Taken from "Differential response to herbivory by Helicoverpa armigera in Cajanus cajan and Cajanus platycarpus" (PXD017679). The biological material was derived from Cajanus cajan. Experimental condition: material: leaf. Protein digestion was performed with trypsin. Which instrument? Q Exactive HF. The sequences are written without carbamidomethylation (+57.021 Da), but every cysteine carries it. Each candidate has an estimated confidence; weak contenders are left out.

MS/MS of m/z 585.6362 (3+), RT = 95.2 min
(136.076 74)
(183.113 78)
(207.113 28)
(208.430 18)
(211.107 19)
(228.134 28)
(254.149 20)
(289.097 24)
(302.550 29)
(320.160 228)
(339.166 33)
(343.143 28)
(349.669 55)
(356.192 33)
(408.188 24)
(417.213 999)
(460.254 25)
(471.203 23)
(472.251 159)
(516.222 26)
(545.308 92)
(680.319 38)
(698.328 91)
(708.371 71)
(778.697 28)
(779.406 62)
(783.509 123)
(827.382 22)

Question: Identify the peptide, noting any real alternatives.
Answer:
- QVQCISFIAYKPPGF: confident

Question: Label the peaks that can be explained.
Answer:
ion	m/z
y3	320.160
y4	417.213
y5	545.308
y6	708.371
y7	779.406
b2	228.134
b3	356.192
b4	516.222
b2-NH3	211.107
b3-NH3	339.166
b6-H2O	698.328
QC internal	289.097
AYKP internal	460.254
imm. Y	136.076

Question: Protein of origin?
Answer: Ribulose bisphosphate carboxylase small subunit, chloroplastic (RBCS, A0A151SXE5), residues 158 to 172.

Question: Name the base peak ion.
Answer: m/z 417.213 = y4; the last 4 residues (PPGF), charge 1+.

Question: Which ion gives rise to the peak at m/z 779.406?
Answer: What appears at m/z 779.406 is y7, namely the last 7 residues (AYKPPGF), charge 1+.